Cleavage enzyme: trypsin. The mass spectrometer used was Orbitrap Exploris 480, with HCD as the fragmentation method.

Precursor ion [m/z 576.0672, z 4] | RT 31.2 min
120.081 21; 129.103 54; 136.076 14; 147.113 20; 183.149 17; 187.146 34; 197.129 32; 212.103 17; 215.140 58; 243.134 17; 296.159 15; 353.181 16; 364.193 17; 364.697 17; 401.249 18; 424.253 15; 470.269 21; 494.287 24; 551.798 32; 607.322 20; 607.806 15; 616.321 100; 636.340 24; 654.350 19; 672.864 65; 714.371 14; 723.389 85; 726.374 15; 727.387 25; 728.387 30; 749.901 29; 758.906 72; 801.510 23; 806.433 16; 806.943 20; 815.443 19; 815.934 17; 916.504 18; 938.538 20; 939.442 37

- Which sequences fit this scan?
  * ELAGVTTLATLEDADGLREKAK: secure, 99%

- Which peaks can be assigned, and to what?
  [(616.321, "y11++"), (723.389, "y13++"), (758.906, "y14++"), (672.864, "y12++"), (215.140, "a2+"), (129.103, "y1-H2O+"), (551.798, "y10++"), (749.901, "y14-H2O++"), (494.287, "y9++"), (470.269, "b5+"), (147.113, "y1+"), (806.943, "y15-NH3++"), (607.322, "y11-H2O++"), (654.350, "b7-H2O+"), (815.443, "y15++"), (401.249, "y7++"), (243.134, "b2+"), (353.181, "b4-H2O+"), (806.433, "y15-H2O++"), (296.159, "b3-H2O+"), (607.806, "y11-NH3++"), (714.371, "y13-H2O++")]

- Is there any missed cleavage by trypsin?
  2 altogether: after R18 and K20.

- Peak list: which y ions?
  y1, y7, y9, y10, y11, y12, y13, y14 and y15.

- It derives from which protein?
  Pyridine nucleotide-disulfide oxidoreductase (C3Y92_12115, A0A4P6HL50, Solidesulfovibrio carbinolicus), residues 134 to 155.

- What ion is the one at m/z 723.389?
  That's y13++ at m/z 723.389, in other words the last 13 residues (TLEDADGLREKAK), charge 2+.